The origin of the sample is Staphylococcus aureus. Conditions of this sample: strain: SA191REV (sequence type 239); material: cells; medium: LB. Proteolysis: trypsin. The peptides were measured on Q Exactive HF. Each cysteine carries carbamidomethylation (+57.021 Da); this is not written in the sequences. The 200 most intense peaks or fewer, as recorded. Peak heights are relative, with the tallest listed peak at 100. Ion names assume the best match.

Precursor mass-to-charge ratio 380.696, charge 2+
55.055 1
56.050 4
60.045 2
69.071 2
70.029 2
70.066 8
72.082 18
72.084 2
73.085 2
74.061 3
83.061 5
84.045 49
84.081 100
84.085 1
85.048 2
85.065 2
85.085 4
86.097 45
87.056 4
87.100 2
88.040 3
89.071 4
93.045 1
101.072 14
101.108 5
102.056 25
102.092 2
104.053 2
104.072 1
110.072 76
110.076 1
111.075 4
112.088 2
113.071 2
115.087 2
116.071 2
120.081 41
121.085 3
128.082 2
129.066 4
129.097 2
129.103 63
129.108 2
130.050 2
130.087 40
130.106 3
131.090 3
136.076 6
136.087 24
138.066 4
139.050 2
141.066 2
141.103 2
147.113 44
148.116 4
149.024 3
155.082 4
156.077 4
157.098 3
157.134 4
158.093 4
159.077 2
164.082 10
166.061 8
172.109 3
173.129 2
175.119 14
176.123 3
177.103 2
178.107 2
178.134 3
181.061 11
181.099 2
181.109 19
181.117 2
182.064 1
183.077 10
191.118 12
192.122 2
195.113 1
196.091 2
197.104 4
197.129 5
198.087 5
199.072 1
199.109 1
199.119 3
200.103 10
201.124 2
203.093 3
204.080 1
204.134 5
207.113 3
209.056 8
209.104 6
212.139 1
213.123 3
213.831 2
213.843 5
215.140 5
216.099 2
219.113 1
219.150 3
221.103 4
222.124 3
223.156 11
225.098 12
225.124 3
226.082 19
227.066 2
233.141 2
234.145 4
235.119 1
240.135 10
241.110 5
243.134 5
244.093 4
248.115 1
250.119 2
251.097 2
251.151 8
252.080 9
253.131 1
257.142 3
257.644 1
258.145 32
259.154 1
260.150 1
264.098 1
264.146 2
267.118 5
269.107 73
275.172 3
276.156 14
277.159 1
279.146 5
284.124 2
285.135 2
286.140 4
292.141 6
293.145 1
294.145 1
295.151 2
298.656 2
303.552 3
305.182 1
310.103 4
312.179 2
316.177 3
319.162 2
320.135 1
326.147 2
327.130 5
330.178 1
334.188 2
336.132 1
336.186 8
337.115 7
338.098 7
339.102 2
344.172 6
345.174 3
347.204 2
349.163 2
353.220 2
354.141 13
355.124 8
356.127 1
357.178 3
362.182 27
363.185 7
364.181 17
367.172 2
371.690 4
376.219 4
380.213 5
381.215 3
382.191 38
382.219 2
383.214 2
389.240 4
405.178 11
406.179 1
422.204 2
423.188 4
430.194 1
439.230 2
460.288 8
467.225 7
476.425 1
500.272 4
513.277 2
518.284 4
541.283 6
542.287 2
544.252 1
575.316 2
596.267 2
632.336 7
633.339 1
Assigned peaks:
84.045 E-H2O immonium
84.081 K-NH3 immonium
85.048 E-H2O immonium 13C
86.097 L/I immonium
87.100 L/I immonium 13C
101.072 a1+
101.108 K immonium
102.056 E immonium
129.103 y1-H2O+
130.087 y1-NH3+
131.090 y1-NH3+ 13C
147.113 y1+
148.116 y1+ 13C
158.093 a2+
225.098 b3-H2O+
226.082 b3-NH3+
244.093 internal-GGE
258.145 y2-H2O+
276.156 y2+
277.159 y2+ 13C
354.141 b4-H2O+
355.124 b4-NH3+
356.127 b4-NH3+ 13C
357.178 internal-GGEI
371.690 prec-H2O++
389.240 y3+
467.225 b5-H2O+
500.272 y4-H2O+
518.284 y4+
596.267 b6-H2O+
Rank 1: QGGEIEK, 0.98
Modified residues: none; Molecular formula: C31H53N9O13; Monoisotopic mass: 759.3763 Da; Matched intensity: 38%; Bonds covered: 4 of 6; Precursor neutral mass: 759.377 Da; Residues whose order the peaks leave open: Q1-G3